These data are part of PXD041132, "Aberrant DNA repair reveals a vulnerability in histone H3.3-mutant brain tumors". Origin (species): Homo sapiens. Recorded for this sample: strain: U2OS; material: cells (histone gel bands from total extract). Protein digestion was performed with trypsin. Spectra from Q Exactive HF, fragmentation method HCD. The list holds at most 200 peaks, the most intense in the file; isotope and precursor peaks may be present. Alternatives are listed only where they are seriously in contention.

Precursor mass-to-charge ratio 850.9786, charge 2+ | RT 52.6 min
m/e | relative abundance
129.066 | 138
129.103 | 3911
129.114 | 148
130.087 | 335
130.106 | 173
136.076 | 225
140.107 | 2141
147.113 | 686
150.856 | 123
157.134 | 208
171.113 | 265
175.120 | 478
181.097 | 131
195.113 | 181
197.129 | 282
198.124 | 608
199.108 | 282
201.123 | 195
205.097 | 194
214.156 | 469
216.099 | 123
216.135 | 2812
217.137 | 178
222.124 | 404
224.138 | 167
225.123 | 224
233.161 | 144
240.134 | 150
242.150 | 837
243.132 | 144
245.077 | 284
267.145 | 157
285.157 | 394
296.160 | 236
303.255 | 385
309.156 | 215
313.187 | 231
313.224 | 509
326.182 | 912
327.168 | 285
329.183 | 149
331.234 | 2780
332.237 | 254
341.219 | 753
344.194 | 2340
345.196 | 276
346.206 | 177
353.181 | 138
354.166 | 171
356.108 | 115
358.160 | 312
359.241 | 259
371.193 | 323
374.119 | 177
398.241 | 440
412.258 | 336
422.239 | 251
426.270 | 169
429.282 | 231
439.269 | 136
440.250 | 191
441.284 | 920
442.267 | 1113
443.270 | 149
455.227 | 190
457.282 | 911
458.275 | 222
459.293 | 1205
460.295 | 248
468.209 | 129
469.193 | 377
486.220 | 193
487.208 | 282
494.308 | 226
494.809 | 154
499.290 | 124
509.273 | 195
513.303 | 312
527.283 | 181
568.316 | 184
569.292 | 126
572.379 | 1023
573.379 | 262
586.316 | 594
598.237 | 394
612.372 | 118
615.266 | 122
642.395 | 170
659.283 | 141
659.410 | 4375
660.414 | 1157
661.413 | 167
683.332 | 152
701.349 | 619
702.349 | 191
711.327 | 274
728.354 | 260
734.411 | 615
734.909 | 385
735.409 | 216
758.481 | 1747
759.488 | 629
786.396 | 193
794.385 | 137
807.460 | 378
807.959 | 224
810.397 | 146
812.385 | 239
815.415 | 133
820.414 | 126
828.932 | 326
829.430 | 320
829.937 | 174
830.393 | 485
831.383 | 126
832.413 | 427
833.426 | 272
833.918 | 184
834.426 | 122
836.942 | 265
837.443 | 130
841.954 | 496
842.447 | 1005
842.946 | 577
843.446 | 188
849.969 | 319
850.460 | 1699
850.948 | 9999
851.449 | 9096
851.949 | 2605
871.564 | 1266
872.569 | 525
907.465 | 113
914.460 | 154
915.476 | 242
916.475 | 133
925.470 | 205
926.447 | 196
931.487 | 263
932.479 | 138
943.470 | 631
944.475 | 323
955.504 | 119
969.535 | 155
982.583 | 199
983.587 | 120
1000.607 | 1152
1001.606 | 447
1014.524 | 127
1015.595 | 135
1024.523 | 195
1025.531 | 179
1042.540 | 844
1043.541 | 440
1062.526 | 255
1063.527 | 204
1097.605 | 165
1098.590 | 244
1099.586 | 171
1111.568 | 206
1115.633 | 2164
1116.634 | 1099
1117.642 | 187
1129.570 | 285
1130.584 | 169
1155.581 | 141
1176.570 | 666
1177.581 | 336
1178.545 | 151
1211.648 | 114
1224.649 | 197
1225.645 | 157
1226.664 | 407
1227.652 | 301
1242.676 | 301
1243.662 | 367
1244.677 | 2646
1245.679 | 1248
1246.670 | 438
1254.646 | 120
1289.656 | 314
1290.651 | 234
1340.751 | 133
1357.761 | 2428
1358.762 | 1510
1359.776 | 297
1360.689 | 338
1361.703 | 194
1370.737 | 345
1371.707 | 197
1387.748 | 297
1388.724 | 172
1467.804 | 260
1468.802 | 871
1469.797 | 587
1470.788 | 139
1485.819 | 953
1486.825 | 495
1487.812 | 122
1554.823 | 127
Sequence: SKQLEDELVSLQK(+56.03)K (0.90)
PTMs: propionylation on K13
Precursor mass error: +4.1 ppm
Intensity explained: 56%
Cleavages seen: 13 of 13
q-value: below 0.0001
Organism: Homo sapiens
Matched peaks:
  659.410 y5+
  129.103 y1-H2O+
  216.135 b2+
  331.234 y2+
  1244.677 y10+
  1357.761 y11+
  344.194 b3+
  1115.633 y9+
  758.481 y6+
  1358.762 y11+ 13C
  871.564 y7+
  1245.679 y10+ 13C
  459.293 y3+
  660.414 y5+ 13C
  1000.607 y8+
  442.267 y3-NH3+
  1116.634 y9+ 13C
  572.379 y4+
  1485.819 y12+
  441.284 y3-H2O+
  326.182 b3-H2O+
  457.282 b4+
  1468.802 y12-NH3+
  1042.540 b9+
  242.150 internal QL
  147.113 y1+
  943.470 b8+
  759.488 y6+ 13C
  701.349 b6+
  734.411 y12-H2O++
  198.124 b2-H2O+
  586.316 b5+
  1469.797 y12-NH3+ 13C
  872.569 y7+ 13C
  313.224 y2-H2O+
  1486.825 y12+ 13C
  830.393 b7+
  214.156 internal QL-CO
  1001.606 y8+ 13C
  1043.541 b9+ 13C
  1226.664 y10-H2O+
  734.909 y12-H2O++ 13C
  807.460 y13++
  130.087 y1-NH3+
  371.193 internal QLE
  944.475 b8+ 13C
  358.160 internal LED
  513.303 internal SLQK(+56.03)
  1227.652 y10-NH3+
  1359.776 y11+ 13C2
  1129.570 b10+
  327.168 b3-NH3+
  245.077 internal ED
  199.108 b2-NH3+
  487.208 internal LEDE
  345.196 b3+ 13C
  573.379 y4+ 13C
  1467.804 y12-H2O+
  332.237 y2+ 13C
  460.295 y3+ 13C
  915.476 a8+
  812.385 b7-H2O+
  429.282 a4+
  313.187 internal QK(+56.03)
  225.123 internal LE-H2O
  807.959 y13++ 13C
  735.409 y12-H2O++ 13C2
  1111.568 b10-H2O+
  925.470 b8-H2O+
  1224.649 b11-H2O+
  926.447 b8-NH3+
  201.123 internal SL
  486.220 internal QLED
  440.250 b4-NH3+
  702.349 b6+ 13C
  1117.642 y9+ 13C2
  568.316 b5-H2O+
  217.137 b2+ 13C
  374.119 internal EDE
  130.106 y1-H2O+ 13C
  426.270 internal LQK(+56.03)
  661.413 y5+ 13C2
  1225.645 b11-H2O+ 13C
  683.332 b6-H2O+
  329.183 internal SLQ
  443.270 y3-NH3+ 13C
  243.132 internal LE
  353.181 internal QLE-H2O
  439.269 b4-H2O+
  916.475 a8+ 13C
  569.292 b5-NH3+
  499.290 internal KQLE
  356.108 internal EDE-H2O